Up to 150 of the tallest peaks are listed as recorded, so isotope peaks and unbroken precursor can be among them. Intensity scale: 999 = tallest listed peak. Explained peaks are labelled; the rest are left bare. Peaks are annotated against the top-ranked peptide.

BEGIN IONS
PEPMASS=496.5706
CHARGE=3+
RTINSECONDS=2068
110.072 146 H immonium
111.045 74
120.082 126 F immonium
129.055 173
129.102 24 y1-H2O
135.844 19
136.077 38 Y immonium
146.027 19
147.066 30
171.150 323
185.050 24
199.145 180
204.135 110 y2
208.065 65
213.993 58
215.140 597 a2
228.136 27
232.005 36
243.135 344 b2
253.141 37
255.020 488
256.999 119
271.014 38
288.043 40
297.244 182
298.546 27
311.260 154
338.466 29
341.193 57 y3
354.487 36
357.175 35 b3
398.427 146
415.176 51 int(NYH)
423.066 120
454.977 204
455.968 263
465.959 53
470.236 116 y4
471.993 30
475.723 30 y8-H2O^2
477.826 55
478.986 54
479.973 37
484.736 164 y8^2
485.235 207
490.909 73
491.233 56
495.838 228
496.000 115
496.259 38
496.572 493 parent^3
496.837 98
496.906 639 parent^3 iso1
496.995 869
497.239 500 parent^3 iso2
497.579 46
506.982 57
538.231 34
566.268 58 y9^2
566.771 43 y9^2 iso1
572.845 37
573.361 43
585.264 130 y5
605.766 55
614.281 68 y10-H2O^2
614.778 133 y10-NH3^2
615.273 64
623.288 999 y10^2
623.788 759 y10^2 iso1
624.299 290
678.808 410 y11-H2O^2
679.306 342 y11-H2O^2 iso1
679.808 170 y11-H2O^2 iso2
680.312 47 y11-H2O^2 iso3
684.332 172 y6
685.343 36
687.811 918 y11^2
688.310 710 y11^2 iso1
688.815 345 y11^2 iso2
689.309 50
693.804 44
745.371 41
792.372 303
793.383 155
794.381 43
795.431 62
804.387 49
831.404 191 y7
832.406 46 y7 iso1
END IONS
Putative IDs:
#1 LENYHFVDEHGK (confidence 0.99)
Modifications: none
Formula: C67H94N18O21
Calculated monoisotopic mass: 1486.6841 Da
Precursor mass error: +3.9 ppm
Bond coverage: 10 of 11
Protein match: Clathrin interactor 1 (CLINT1, Q14677)
Location: 111-122
Residues whose order the peaks leave open: G11-K12

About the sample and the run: Taxon: Homo sapiens. Fragmentation = HCD.